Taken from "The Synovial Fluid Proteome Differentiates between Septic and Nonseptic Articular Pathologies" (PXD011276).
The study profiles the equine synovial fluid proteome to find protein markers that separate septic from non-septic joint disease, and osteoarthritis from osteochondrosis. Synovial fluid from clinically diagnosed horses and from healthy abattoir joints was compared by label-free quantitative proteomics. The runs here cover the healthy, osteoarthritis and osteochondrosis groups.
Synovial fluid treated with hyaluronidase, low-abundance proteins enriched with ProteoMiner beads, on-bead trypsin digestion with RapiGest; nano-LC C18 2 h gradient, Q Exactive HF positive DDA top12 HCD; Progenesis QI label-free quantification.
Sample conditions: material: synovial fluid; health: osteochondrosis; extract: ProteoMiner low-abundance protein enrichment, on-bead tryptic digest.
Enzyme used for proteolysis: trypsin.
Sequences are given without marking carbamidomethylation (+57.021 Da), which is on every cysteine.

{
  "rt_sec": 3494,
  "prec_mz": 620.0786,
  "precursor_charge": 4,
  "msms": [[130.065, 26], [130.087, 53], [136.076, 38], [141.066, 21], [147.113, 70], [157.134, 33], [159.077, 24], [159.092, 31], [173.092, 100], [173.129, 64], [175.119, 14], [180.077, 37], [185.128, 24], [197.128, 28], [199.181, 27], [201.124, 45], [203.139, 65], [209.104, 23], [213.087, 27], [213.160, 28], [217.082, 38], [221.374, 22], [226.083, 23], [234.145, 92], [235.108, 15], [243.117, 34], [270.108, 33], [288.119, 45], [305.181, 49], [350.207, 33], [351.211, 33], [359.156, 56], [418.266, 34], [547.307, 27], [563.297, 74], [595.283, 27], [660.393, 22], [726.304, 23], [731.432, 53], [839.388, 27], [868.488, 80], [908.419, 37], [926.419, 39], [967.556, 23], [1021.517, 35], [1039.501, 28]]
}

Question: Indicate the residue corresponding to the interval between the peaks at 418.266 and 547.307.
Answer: They sit 129.041 apart, and that matches glutamate (E) (residue mass 129.043).

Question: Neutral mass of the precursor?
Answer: Computed: 2476.285 Da. Method: (m/z − 1.00728) × 4.

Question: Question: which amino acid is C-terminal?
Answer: Lysine [K].

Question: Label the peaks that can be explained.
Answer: 147.113 -> y1; 234.145 -> y2; 305.181 -> y3; 418.266 -> y4; 547.307 -> y5; 660.393 -> y6; 731.432 -> y7; 868.488 -> y8; 967.556 -> y9; 726.304 -> b6; 839.388 -> b7; 926.419 -> b8; 1039.501 -> b9; 130.087 -> y1-NH3; 201.124 -> y4-NH3^2; 1021.517 -> b19-H2O^2; 141.066 -> internal AS-H2O; 157.134 -> internal LA-CO; 159.077 -> internal AS; 185.128 -> internal LA; 209.104 -> internal HA; 217.082 -> internal SE; 270.108 -> internal ASE-H2O; 288.119 -> internal ASE; 359.156 -> internal ASEA

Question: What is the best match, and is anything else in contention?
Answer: SKDHEELSLLASEAVHAIEIASK - 99%

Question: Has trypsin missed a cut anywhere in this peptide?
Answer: Yes; the enzyme missed 1, after K2.

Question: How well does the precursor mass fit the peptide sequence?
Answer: Calculated m/z: 620.0775; error: +1.8 ppm.

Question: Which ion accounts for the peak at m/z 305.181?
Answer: The peak at m/z 305.181 comes from y3, that is, the last 3 residues (ASK), charge 1+.

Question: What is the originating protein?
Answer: Carboxypeptidase B2 (CPB2, A0A5F5PLV2), residues 327 to 349.